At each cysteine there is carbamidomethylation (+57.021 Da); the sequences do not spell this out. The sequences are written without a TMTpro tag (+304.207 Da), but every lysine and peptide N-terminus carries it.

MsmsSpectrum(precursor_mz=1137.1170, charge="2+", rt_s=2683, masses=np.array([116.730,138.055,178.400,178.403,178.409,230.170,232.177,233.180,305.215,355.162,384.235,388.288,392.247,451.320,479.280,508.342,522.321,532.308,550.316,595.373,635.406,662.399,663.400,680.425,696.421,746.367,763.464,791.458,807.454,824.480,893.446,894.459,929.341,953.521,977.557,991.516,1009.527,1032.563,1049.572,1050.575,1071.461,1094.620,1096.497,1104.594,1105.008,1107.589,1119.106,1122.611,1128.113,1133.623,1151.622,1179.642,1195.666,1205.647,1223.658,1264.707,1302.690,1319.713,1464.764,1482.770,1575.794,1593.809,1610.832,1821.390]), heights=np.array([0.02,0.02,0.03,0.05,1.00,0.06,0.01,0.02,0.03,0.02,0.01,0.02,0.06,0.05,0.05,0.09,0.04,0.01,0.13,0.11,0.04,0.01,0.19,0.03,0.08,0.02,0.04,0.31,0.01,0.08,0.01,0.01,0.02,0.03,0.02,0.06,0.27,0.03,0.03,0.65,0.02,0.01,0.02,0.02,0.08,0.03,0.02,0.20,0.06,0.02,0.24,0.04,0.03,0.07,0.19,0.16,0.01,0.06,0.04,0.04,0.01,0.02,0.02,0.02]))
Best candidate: SSALQW[+31.9898]LTPEQTSGK (probable, 90%)
Formula: C87[13C]14H163N21[15N]4O33; Theoretical neutral mass: 2272.2196 Da; Intensity explained: 67%; Source protein: Leukotriene A-4 hydrolase (LTA4H, P09960); Residues: 113-127; Protein's organism: Homo sapiens; Observed mass: 2272.219 Da; Order not shown by the fragments: none
Fragment ions:
305.215  whole tag
355.162  int. PEQ
392.247  b1
451.320  y1
479.280  b2
508.342  y2
522.321  a3
532.308  b3-H2O
550.316  b3
595.373  y3
635.406  a4
663.400  b4
696.421  y4
763.464  a5
791.458  b5
807.454  y5-NH3
824.480  y5
953.521  y6
991.516  b6-H2O
1009.527  b6
1032.563  y7-H2O
1050.575  y7
1094.620  a7
1104.594  b7-H2O
1122.611  b7
1128.113  precursor-H2O++
1151.622  y8
1195.666  a8
1205.647  b8-H2O
1223.658  b8
1264.707  y9
1302.690  b9-H2O
1464.764  y10-H2O
1482.770  y10
1593.809  y11-NH3
1610.832  y11

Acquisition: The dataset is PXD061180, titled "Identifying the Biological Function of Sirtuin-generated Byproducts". This sample is of Homo sapiens origin. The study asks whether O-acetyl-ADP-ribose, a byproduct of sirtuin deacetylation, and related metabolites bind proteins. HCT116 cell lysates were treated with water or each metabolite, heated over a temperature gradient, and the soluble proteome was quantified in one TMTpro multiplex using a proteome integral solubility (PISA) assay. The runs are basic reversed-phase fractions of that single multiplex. Sample conditions: strain: HCT116; material: cell lysate; extract: soluble fraction after 48-58 °C heat gradient; multiplexed treatments: water control, O-acetyl-ADP-ribose, ADP-ribose, nicotinamide, NAD, AMP (1 mM each). enzyme=trypsin. Fragment spectra were generated by HCD and measured on Orbitrap Fusion Lumos.